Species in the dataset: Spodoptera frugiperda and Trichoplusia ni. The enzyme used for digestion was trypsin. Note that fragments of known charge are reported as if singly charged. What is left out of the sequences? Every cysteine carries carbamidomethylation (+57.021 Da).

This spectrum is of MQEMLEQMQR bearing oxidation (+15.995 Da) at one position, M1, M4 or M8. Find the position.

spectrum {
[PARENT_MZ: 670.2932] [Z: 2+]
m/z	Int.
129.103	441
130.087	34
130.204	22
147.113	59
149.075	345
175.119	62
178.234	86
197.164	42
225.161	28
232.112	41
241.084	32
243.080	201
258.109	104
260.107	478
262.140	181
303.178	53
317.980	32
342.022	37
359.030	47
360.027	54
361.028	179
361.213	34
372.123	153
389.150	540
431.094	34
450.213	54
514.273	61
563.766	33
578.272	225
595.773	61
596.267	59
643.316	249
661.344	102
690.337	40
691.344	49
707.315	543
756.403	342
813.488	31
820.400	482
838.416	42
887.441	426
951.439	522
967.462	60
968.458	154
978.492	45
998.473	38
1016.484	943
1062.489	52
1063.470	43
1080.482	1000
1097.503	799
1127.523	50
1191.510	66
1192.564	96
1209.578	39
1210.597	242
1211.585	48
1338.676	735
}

Site: M8. Peptide: MQEMLEQM(ox)QR. The ion evidence from y4 at 578.272, y5 at 707.315 and y6 at 820.400 matches a modified M8 and not a modification on M4. Localization to M8 is in line with b3 at 389.150, y5 at 707.315 and y8 at 1080.482; localization to M1 is not.

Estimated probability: 99%
Identified fragments: 175.119 -> y1; 232.112 -> a2; 243.080 -> b2-NH3; 258.109 -> int QE; 260.107 -> b2; 303.178 -> y2; 372.123 -> b3-NH3; 389.150 -> b3; 450.213 -> y3; 514.273 -> y4-CH4SO; 578.272 -> y4; 595.773 -> y9-H2O++; 596.267 -> y9-NH3++; 643.316 -> y5-CH4SO; 707.315 -> y5; 756.403 -> y6-CH4SO; 820.400 -> y6; 887.441 -> y7-CH4SO; 951.439 -> y7; 1016.484 -> y8-CH4SO; 1080.482 -> y8; 1191.510 -> y9-NH3